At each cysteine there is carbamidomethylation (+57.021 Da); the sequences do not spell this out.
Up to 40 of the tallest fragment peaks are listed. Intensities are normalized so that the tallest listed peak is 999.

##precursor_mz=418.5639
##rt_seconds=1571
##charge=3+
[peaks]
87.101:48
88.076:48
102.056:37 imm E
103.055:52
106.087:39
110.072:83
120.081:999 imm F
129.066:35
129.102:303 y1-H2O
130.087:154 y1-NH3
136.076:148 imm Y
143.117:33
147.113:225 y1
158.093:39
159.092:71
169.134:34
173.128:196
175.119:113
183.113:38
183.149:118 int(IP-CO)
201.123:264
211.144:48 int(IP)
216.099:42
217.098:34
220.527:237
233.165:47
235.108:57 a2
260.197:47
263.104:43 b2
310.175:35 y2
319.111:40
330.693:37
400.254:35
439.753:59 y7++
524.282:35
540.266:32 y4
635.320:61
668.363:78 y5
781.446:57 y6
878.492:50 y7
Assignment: FDIPLKETYK (99%)
Modifications: none
Molecular formula: C60H92N12O17
Calculated mass: 1252.6703 Da
Share of listed intensity explained: 59%
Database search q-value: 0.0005
Protein's organism: Plasmodium falciparum
Measured neutral mass: 1252.670 Da
Residues the ladder does not order: F1-D2, E7-T8

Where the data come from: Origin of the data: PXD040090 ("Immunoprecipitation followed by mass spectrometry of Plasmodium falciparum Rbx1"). The biological source of the sample is Plasmodium falciparum 3D7. Interaction partners of the Plasmodium falciparum RING-box protein Rbx1 were identified by Myc-Trap immunoprecipitation from parasites episomally expressing myc-tagged PfRbx1. Wild type D10 parasites processed the same way served as the control, with three experiments each. Enzyme: trypsin. Spectra were acquired by HCD fragmentation; the instrument was Q Exactive HF.